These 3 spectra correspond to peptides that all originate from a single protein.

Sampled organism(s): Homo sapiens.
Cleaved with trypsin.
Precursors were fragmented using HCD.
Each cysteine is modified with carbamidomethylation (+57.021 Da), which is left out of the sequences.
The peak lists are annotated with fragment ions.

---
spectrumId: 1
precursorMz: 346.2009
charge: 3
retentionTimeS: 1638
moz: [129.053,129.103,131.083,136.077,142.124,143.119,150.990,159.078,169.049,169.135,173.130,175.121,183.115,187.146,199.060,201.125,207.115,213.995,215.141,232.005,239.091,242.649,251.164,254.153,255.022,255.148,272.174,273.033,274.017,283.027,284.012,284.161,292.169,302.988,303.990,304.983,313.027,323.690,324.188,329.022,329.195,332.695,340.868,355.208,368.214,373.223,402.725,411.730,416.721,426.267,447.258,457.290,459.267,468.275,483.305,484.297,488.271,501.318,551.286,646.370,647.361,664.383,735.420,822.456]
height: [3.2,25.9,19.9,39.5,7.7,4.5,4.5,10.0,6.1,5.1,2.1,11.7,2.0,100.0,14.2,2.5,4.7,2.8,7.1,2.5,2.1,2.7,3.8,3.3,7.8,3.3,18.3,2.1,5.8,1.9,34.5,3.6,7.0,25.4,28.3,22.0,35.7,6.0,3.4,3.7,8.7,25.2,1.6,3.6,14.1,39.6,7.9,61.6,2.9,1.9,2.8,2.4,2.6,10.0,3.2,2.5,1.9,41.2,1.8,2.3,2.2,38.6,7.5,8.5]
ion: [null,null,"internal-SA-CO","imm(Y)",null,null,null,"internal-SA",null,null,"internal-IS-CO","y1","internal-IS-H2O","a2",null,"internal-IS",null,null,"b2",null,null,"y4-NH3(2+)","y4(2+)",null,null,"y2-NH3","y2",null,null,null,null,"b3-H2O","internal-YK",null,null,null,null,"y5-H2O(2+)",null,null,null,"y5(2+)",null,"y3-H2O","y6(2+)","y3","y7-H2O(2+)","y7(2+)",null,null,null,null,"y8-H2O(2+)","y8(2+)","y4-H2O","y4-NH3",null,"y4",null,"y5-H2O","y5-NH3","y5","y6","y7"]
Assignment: TISAYKTPR (confident, 99%)

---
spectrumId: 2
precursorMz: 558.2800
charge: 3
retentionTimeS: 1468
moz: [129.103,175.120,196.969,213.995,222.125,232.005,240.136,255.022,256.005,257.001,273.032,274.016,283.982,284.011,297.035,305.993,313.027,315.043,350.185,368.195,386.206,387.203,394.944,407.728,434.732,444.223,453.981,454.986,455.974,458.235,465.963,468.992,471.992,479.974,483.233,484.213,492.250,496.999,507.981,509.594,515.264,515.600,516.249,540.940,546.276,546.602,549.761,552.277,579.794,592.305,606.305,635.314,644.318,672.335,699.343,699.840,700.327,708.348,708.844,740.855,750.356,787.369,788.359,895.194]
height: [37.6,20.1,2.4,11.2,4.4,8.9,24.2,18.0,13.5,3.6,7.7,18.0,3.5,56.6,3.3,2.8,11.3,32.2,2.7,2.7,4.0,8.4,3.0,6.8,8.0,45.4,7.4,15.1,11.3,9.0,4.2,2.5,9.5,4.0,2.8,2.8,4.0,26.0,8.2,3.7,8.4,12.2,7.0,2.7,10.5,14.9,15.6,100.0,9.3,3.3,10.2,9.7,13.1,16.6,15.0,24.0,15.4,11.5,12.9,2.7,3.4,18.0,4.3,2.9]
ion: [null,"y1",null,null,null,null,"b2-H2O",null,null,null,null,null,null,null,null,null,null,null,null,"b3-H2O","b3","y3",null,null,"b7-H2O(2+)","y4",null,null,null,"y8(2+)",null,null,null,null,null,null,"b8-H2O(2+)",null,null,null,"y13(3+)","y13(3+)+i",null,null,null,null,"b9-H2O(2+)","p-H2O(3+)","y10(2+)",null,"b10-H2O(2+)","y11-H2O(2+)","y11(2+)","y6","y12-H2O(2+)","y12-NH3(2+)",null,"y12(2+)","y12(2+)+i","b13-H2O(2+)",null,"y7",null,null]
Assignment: EKQEKDKDDLGPDR (confident, 99%)

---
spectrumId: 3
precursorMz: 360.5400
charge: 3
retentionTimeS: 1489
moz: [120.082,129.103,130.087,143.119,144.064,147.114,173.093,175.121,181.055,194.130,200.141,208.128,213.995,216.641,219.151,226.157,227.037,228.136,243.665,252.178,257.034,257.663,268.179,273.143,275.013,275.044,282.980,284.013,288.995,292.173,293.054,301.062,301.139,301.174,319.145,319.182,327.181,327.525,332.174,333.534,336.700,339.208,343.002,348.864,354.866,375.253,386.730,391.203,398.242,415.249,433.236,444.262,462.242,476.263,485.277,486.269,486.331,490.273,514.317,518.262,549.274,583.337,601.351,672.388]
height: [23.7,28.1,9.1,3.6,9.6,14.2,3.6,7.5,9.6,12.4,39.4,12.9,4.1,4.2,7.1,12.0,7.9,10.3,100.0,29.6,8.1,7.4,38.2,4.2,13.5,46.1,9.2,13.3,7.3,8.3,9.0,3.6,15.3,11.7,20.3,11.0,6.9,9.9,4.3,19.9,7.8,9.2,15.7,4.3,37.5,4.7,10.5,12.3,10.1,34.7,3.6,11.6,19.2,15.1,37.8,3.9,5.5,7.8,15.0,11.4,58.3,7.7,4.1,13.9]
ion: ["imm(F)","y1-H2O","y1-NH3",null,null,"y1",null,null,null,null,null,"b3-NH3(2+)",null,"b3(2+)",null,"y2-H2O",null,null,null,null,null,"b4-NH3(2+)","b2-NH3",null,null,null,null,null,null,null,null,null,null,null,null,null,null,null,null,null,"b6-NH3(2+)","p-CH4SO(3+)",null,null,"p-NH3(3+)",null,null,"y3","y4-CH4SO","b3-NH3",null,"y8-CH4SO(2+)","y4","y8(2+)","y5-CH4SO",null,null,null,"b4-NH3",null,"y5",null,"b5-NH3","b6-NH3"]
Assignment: KRFVSAM(+15.99)PK (probable, 90%)

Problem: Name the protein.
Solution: GTPase-activating protein and VPS9 domain-containing protein 1 (GAPVD1, Q14C86).

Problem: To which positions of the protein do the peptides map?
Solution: KRFVSAMPK (980-988), EKQEKDKDDLGPDR (997-1010), TISAYKTPR (1383-1391).

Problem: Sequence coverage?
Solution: 32 of 1478 residues, which is 2%.